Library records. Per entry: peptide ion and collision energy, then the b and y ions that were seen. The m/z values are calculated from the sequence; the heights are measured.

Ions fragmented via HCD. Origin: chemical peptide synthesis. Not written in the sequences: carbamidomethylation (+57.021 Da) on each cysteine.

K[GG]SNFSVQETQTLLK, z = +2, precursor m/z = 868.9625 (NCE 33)
147.113 26 y1
260.197 34 y2
330.177 23 b2
373.281 16 y3
444.220 26 b3
474.329 35 y4
591.289 22 b4
602.387 20 y5
678.321 12 b5
703.435 47 y6
777.389 21 b6
832.477 34 y7
905.448 8 b7
960.536 64 y8
1034.490 10 b8
1059.604 49 y9
1135.538 9 b9
1146.636 100 y10
1293.705 44 y11
1364.644 7 b11
1407.748 43 y12
1477.728 8 b12
1494.780 36 y13

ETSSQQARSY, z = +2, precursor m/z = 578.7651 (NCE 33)
182.081 3 y1
231.098 44 b2
269.113 4 y2
318.130 7 b3
376.688 1 y6^2
425.214 12 y3
496.251 22 y4
533.220 1 b5
624.310 28 y5
752.369 18 y6
839.401 27 y7
888.417 3 b8
926.433 100 y8

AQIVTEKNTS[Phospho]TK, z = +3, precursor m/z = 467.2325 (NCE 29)
147.113 23 y1
200.103 100 b2
248.160 12 y2
313.187 12 b3
494.721 15 y8^2
544.255 14 y9^2
600.797 20 y10^2
630.249 6 y5
642.346 8 b6
758.344 9 y6
988.435 17 y8

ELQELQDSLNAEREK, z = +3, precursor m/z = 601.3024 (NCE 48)
147.113 62 y1
243.134 36 b2
276.155 25 y2
316.672 6 y5^2
371.193 49 b3
373.693 4 y6^2
432.257 91 y3
500.235 6 b4
561.299 42 y4
632.336 85 y5
746.379 100 y6
859.463 28 y7
946.495 55 y8
1061.522 36 y9
1189.581 9 y10

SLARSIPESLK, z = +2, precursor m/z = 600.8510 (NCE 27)
147.113 80 y1
201.123 10 b2
260.197 31 y2
347.229 71 y3
427.740 4 b8^2
471.256 24 b9^2
515.294 5 b5
573.324 61 y5
628.378 84 b6
773.440 6 y7
854.473 86 b8
941.505 81 b9
1000.579 3 y9
1054.589 100 b10

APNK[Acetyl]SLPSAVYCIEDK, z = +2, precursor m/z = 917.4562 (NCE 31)
147.113 4 y1
169.097 5 b2
262.140 9 y2
283.140 4 b3
391.182 7 y3
453.246 17 b4
504.266 7 y4
540.278 11 b5
591.279 1 y10^2
653.362 12 b6
664.297 16 y5
827.360 23 y6
837.446 1 b8
881.938 7 y15^2
908.484 5 b9
926.429 7 y7
997.466 6 y8
1007.552 4 b10
1084.498 5 y9
1170.615 1 b11
1181.551 100 y10
1294.635 16 y11
1381.667 22 y12
1551.772 4 y13
1665.815 4 y14

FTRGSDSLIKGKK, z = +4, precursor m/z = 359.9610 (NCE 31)
147.113 46 y1
203.116 2 b3^2
230.666 9 y4^2
249.123 2 b2
275.208 14 y2
287.208 20 y5^2
332.229 85 y3
332.656 7 b6^2
343.750 6 y6^2
376.172 5 b7^2
387.266 23 y7^2
396.907 10 y11^3
405.224 3 b3
430.589 100 y12^3
444.779 5 y8^2
460.324 99 y4
488.295 2 y9^2
516.806 3 y10^2
549.278 2 b5
573.408 63 y5
664.305 21 b6
686.492 5 y6
751.337 31 b7
864.421 7 b8

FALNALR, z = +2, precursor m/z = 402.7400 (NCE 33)
175.119 74 y1
219.113 28 b2
288.203 14 y2
359.240 15 y3
473.283 62 y4
586.367 100 y5
657.404 60 y6

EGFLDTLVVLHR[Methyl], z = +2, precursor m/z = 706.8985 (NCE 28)
187.071 21 b2
189.135 20 y1
326.194 24 y2
334.140 58 b3
426.277 3 y7^2
439.278 38 y3
447.224 4 b4
483.790 10 y8^2
538.346 62 y4
540.332 21 y9^2
562.251 9 b5
613.866 10 y10^2
637.414 88 y5
642.377 8 y11^2
663.298 9 b6
750.498 47 y6
776.383 4 b7
851.546 62 y7
875.451 5 b8
966.573 100 y8
1079.657 38 y9